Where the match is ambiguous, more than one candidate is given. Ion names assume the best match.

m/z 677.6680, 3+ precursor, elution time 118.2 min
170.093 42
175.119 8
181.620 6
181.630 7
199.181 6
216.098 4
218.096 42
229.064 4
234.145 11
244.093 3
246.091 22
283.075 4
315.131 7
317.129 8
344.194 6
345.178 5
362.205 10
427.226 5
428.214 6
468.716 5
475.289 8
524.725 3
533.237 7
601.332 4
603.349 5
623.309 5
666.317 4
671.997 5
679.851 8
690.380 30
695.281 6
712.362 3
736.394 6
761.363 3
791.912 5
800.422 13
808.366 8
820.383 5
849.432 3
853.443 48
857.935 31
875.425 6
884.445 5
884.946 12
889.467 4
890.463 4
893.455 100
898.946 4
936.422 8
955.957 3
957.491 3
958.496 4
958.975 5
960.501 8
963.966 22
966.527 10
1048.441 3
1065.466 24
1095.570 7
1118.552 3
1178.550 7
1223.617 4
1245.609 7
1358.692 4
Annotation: nothing assigned
Match: unassigned
Observed mass: 2029.982 Da

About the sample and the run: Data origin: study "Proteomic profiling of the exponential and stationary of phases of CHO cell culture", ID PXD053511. The sample is from Cricetulus griseus. A non-antibody-producing CHO-K1GS cell line was grown in shake flasks to compare the proteome of exponential and stationary growth phases. Cells were harvested at 96 h (exponential, n = 4 flasks) and at 168 h (stationary, n = 4 flasks) after seeding. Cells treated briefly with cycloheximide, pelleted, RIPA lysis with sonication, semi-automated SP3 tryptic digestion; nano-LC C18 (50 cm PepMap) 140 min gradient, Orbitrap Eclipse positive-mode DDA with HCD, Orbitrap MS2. The sample: strain: CHO-K1GS (non-antibody producing); material: cell pellet; medium: CD FortiCHO with 4 mM L-glutamine; treatment: cycloheximide before harvest; dose: 100 µg/ml for 5 min; time: 96 h (exponential phase). Digestion protease: trypsin. The peptide ions were fragmented by HCD; the mass spectrometer was Orbitrap Eclipse.